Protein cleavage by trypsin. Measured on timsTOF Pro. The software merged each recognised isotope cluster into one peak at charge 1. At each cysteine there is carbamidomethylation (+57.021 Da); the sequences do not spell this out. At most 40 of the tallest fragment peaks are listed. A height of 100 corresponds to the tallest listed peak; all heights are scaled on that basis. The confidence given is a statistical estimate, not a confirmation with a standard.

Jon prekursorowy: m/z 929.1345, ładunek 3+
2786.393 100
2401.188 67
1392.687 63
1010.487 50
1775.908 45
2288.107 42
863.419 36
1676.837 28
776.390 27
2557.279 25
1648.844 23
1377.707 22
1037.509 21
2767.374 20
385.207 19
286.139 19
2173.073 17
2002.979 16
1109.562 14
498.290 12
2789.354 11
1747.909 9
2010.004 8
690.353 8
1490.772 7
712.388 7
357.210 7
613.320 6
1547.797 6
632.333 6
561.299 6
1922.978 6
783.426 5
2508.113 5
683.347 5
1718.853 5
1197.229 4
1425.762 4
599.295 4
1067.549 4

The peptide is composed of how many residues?
A total of 26 residues.

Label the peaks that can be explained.
561.299: y5
632.333: y6 +A
776.390: y8 +SG
863.419: y9 +S
1010.487: y10 +F
1109.562: y11 +V
1392.687: y13 +PW
1718.853: y16 +PTQ
2002.979: y18 +FH
1037.509: y19^2 +A
2173.073: y20 +V
2288.107: y21 +D
2401.188: y22 +L
2557.279: y24 +GV
286.139: b3 +DLG
385.207: b4 +V
498.290: b5 +L
613.320: b6 +D
712.388: b7 +V
783.426: b8 +A
1067.549: b10 +FH
1490.772: b14
1676.837: b15 +W
1775.908: b16 +V
1922.978: b17 +F
2010.004: b18 +S
357.210: a4
1648.844: a15
1747.909: a16

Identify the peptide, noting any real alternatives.
DLGVLDVAFHPTQPWVFSSGADGTIR - 0.99

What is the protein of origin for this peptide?
Ribosome biogenesis protein BOP1 (Bop1, P97452), residues 704 to 729.

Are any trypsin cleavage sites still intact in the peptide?
Zero.

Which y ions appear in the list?
y5, y6, y8, y9, y10, y11, y13, y16, y18, y19, y20, y21, y22 and y24.

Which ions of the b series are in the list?
b3, b4, b5, b6, b7, b8, b10, b14, b15, b16, b17 and b18.